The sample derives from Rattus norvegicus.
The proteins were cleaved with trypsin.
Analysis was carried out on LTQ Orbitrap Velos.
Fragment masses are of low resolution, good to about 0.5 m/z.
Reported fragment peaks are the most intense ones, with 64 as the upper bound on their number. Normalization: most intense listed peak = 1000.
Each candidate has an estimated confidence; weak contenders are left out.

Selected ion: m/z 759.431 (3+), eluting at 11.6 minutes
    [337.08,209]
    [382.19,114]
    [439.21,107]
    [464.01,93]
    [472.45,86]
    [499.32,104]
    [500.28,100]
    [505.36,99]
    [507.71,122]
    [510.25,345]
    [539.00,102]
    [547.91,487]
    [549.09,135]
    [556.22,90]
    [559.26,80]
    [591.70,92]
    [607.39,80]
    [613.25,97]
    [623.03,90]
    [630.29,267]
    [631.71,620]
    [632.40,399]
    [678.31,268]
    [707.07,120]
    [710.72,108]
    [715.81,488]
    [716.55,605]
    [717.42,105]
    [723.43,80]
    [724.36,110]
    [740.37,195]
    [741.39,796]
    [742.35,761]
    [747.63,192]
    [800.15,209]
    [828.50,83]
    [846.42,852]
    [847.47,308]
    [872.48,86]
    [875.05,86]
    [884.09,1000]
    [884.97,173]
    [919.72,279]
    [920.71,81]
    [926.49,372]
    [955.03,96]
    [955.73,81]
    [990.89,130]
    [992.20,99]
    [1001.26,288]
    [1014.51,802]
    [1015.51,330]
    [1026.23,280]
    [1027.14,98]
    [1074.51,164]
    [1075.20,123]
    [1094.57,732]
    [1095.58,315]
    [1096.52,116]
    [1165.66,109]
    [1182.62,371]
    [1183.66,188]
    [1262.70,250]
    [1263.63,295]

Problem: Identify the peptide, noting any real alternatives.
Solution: KPAAAAPAPAPAPAPAPAKPKEEK - 99%

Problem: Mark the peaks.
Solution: 884.09: y18++, 846.42: b10+, 1014.51: b12+, 741.39: y6-NH3+, 1094.57: y10+, 631.71: y12++, 715.81: y14++, 926.49: y8+, 1182.62: b14+, 510.25: b6+, 1015.51: b12+ isotope, 1095.58: y10+ isotope, 847.47: b10+ isotope, 1001.26: b22++, 1026.23: y22++, 919.72: y19++, 678.31: b8+, 630.29: y5+, 1262.70: y12+, 800.15: y16++, 740.37: y6-H2O+, 1183.66: b14+ isotope, 1074.51: y23++, 507.71: b12++, 724.36: b17++, 1165.66: y11+, 439.21: b5+, 992.20: b22-H2O++, 613.25: y5-NH3+ or y19+++, 955.03: y20++, 591.70: b14++, 556.22: b13++, 875.05: y18-H2O++, 872.48: b20++, 472.45: b11++, 828.50: b10-H2O+, 607.39: b7+

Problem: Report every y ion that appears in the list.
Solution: y5, y8, y10, y11, y12, y14, y16, y18, y19, y20, y22 and y23.